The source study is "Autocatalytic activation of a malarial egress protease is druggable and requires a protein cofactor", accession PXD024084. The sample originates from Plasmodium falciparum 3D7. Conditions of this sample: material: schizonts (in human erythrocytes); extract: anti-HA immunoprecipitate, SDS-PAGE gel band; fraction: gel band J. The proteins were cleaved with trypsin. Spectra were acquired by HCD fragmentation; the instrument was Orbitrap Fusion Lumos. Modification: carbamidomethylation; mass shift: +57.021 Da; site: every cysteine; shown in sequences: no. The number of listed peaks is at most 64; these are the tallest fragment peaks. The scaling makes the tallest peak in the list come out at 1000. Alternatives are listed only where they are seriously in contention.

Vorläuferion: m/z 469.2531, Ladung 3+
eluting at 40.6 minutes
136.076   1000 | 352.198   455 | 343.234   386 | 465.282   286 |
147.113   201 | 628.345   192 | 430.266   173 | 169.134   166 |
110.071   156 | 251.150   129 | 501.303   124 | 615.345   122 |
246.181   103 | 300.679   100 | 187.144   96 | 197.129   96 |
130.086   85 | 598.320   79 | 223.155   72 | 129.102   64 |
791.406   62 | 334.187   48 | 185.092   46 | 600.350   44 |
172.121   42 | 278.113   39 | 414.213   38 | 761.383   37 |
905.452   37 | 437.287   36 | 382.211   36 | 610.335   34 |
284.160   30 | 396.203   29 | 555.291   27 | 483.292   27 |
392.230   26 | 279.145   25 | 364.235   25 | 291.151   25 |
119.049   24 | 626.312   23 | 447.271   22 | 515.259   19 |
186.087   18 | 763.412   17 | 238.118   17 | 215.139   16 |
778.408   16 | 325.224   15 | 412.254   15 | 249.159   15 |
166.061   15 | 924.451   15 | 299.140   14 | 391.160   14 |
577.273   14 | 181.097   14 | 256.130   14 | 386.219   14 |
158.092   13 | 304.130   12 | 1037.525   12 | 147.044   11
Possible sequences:
1. TIHIYYNASPVK (0.99)
Formula: C66H100N16O18; Monoisotopic mass: 1404.7402 Da; Precursor error: -1.9 ppm; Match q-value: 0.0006; Organism: Plasmodium falciparum; Termini: one end was not made by the enzyme; Residues the ladder does not order: T1-I2
Identified fragments: [(136.076, "imm Y"), (352.198, "b3"), (343.234, "y3"), (465.282, "b4"), (147.113, "y1"), (628.345, "b5"), (430.266, "y4"), (110.071, "imm H"), (251.150, "int. IH"), (501.303, "y5"), (615.345, "y6"), (246.181, "y2"), (187.144, "a2"), (197.129, "b2-H2O"), (130.086, "y1-NH3"), (598.320, "y6-NH3"), (223.155, "int. IH-CO"), (129.102, "y1-H2O"), (791.406, "b6"), (334.187, "b3-H2O"), (185.092, "int. SP"), (600.350, "a5"), (172.121, "y3++"), (278.113, "int. YN"), (414.213, "int. HIY"), (761.383, "y7-NH3"), (905.452, "b7"), (437.287, "a4"), (610.335, "b5-H2O"), (284.160, "int. SPV"), (483.292, "y5-H2O"), (364.235, "int. IHI"), (447.271, "b4-H2O"), (186.087, "int. NA"), (763.412, "a6"), (238.118, "int. ASP-H2O"), (215.139, "b2"), (778.408, "y7"), (325.224, "y3-H2O"), (412.254, "y4-H2O"), (924.451, "y8-NH3"), (577.273, "int. HIYY"), (256.130, "int. ASP"), (158.092, "int. NA-CO"), (1037.525, "y9-NH3")]